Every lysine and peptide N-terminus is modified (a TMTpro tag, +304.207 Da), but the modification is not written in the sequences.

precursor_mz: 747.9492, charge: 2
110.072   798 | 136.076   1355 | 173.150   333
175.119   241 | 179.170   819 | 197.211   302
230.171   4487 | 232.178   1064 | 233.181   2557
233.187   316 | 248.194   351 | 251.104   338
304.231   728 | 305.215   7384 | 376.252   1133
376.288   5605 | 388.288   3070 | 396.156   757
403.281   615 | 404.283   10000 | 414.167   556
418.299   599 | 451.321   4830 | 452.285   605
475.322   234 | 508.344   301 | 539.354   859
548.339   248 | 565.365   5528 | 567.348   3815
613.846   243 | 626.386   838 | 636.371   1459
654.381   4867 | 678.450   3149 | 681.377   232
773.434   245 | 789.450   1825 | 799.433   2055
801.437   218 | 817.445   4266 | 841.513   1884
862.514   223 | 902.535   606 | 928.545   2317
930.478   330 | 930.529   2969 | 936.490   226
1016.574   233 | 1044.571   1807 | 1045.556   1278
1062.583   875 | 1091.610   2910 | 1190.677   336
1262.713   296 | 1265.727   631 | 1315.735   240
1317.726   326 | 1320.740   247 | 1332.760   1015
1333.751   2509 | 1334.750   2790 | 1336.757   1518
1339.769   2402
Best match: VYSYLNK
Est. probability: 0.99
Modified residues: only the fixed ones; Theoretical neutral mass: 1493.8739 Da; Error: +6.6 ppm; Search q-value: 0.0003; Order not shown by the fragments: none
Labelled peaks:
y1: 451.321
y2: 565.365
y3: 678.450
y4: 841.513
y5: 928.545
y6: 1091.610
b1: 404.283
b2: 567.348
b3: 654.381
b4: 817.445
b5: 930.529
b6: 1044.571
y2-NH3: 548.339
b3-H2O: 636.371
b4-H2O: 799.433
a1: 376.288
a2: 539.354
a3: 626.386
a4: 789.450
a5: 902.535
a6: 1016.574
int YS: 251.104
int YSY-H2O: 396.156
int YSY: 414.167
Imm-Y: 136.076
tag ion: 305.215

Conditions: Origin (species): Mus musculus. The study examines how protein solubility (the insoluble proteome) changes in mouse white adipose tissue with aging. Soluble and insoluble tissue fractions were labeled with 18-plex TMT, pooled into one mix, and analyzed as a series of basic pH reverse phase fractions. Proteolysis: trypsin. Fragmentation was carried out by HCD, with Q Exactive HF as the instrument.